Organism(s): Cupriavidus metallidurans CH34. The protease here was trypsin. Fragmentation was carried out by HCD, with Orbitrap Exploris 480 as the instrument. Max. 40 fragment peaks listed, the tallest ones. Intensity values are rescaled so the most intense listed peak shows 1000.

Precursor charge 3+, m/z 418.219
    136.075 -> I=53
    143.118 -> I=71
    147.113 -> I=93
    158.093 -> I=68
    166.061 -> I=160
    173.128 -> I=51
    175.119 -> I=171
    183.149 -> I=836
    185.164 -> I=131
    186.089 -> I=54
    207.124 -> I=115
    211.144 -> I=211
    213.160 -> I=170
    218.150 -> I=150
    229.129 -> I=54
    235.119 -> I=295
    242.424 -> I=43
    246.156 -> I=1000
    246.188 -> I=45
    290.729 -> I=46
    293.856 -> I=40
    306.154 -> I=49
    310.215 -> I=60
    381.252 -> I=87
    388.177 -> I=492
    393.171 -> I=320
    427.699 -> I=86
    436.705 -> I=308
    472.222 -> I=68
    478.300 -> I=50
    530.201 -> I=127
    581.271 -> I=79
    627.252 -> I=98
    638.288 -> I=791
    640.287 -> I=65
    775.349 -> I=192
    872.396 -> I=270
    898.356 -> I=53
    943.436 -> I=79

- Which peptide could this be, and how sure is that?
  PIVAPHGGYDAR (0.99)

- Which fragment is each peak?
  246.16 = y2, 183.15 = a2, 638.29 = y6, 388.18 = y7^2, 436.71 = y8^2, 235.12 = internal PH, 872.40 = y8, 211.14 = b2, 775.35 = y7, 175.12 = y1, 213.16 = internal IV, 185.16 = internal IV-CO, 207.12 = internal PH-CO, 627.25 = internal PHGGYD, 381.25 = b4, 427.70 = y8-H2O^2, 943.44 = y9, 581.27 = y5, 158.09 = y1-NH3, 472.22 = y9^2, 310.22 = b3, 229.13 = y2-NH3, 136.08 = imm. Y, 478.30 = b5, 306.15 = internal APH